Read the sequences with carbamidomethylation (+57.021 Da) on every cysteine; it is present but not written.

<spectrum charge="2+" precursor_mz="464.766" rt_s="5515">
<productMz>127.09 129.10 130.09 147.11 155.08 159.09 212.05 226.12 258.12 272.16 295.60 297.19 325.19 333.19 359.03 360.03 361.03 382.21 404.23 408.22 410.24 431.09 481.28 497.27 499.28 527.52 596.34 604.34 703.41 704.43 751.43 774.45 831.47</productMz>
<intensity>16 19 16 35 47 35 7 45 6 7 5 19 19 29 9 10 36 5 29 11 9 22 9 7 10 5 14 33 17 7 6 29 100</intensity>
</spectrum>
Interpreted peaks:
127.09: a2
129.10: y1-H2O
130.09: y1-NH3
147.11: y1
155.08: b2
159.09: immonium W
226.12: b3
258.12: int(AW)
272.16: int(AVT)
297.19: a4
325.19: b4
333.19: y2
404.23: y3
408.22: b5-H2O
596.34: b7
604.34: y5
703.41: y6
774.45: y7
831.47: y8
Best match: PGAVTVAWK
Posterior probability: 0.99
Elemental formula: C44H69N11O11
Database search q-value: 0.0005
Precursor neutral mass: 927.517 Da
Stretches of unproven order: T5-V6

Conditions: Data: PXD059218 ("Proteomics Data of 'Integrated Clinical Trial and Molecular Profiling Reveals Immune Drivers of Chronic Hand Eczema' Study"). The biological material was derived from Homo sapiens. Recorded for this sample: material: skin. The protein sample was treated with trypsin for digestion. The mass spectrometer used was Orbitrap Exploris 480, with HCD as the fragmentation method.